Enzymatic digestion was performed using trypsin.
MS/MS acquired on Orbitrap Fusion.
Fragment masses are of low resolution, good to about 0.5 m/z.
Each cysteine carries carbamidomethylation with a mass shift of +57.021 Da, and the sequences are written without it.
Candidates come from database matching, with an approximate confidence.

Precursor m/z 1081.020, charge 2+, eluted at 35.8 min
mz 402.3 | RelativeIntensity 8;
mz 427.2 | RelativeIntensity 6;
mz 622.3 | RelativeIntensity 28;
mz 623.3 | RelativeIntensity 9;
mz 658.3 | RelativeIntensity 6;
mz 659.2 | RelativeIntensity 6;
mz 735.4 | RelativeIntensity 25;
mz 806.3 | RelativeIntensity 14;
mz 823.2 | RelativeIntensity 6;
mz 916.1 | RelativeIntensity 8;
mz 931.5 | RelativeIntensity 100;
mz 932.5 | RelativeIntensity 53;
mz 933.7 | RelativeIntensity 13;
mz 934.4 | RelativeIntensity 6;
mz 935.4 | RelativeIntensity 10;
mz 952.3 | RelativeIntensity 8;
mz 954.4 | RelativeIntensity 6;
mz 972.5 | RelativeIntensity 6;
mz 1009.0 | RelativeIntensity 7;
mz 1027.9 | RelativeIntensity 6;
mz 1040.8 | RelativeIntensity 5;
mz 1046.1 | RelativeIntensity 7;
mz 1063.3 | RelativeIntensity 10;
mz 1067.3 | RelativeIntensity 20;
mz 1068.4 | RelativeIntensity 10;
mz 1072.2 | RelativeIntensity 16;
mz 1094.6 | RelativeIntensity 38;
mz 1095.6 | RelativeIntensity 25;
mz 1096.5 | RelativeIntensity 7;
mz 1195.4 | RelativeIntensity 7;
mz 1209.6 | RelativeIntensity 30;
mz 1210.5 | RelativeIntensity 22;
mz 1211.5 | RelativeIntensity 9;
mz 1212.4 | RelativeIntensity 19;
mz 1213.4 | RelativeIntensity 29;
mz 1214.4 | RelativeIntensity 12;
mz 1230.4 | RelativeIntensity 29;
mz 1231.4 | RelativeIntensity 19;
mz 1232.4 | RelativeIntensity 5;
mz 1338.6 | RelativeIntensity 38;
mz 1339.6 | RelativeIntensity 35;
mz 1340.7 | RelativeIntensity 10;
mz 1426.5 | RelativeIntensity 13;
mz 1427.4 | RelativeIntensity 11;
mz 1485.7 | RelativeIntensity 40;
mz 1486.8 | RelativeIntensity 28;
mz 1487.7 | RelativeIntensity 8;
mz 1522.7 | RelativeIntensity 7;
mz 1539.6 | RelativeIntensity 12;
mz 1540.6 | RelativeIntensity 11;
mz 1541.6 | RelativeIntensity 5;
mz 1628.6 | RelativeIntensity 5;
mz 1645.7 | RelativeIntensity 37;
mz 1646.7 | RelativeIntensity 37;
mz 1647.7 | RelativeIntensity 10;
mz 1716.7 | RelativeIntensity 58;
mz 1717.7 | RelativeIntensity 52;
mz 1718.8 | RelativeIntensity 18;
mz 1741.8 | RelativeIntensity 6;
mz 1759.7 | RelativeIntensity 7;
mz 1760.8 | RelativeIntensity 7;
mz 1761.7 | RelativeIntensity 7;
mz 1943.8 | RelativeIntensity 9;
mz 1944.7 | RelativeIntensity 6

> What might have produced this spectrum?
SGNSVACFEDYPVLGYAIAK - 99%

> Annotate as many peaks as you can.
ion	m/z
y4	402.3
y6	622.3
y7	735.4
y9	931.5
y10	1094.6
y11	1209.6
y12	1338.6
y13	1485.7
y14	1645.7
y15	1716.7
y18++	1009.0
b8	823.2
b9	952.3
b10	1067.3
b11	1230.4
b13	1426.5
b14	1539.6
b16	1759.7
b18	1943.8
y14-NH3	1628.6
b5-H2O	427.2
b7-H2O	658.3
b8-NH3	806.3
b9-NH3	935.4
b11-H2O	1212.4
b11-NH3	1213.4
b14-NH3	1522.7
b16-H2O	1741.8
p-H2O++	1072.2
y6 isotope	623.3
y9 isotope	932.5
b10 isotope	1068.4
y10 isotope	1095.6
y11 isotope	1210.5
b11-NH3 isotope	1214.4
b11 isotope	1231.4
y12 isotope	1339.6
b13 isotope	1427.4
y13 isotope	1486.8
b14 isotope	1540.6
y14 isotope	1646.7
y15 isotope	1717.7
b16 isotope	1760.8
b18 isotope	1944.7

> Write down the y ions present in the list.
y4, y6, y7, y9, y10, y11, y12, y13, y14, y15 and y18.

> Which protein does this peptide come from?
Glutamine ABC transporter substrate-binding protein (B2M23_07330, A0AAC9QTI4), residues 184 to 203.